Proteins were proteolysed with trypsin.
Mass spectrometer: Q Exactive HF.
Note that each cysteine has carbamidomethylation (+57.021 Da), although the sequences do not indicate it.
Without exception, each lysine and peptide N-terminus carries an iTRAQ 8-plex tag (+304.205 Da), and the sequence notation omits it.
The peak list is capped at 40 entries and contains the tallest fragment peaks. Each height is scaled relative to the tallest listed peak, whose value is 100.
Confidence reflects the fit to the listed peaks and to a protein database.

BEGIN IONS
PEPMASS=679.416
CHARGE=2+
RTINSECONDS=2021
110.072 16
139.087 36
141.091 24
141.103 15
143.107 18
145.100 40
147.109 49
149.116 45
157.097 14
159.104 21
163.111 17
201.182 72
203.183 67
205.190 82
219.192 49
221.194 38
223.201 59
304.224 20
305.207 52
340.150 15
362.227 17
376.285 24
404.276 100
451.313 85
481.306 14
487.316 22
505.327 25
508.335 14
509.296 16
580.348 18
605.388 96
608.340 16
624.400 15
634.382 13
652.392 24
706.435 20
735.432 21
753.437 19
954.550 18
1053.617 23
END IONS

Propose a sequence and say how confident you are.
VTFTPGK (0.99)

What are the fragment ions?
y1 = 451.313 | y2 = 508.335 | y3 = 605.388 | y4 = 706.435 | y6 = 954.550 | b1 = 404.276 | b2 = 505.327 | b3 = 652.392 | b4 = 753.437 | b2-18 = 487.316 | b3-18 = 634.382 | b4-18 = 735.432 | a1 = 376.285 | a3 = 624.400

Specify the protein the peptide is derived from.
AFG3 like matrix AAA peptidase subunit 2 (AFG3L2, A0A452EWY0), residues 199 to 205; the same sequence is also encoded elsewhere (other genes: 1).

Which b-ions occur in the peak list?
b1, b2, b3 and b4.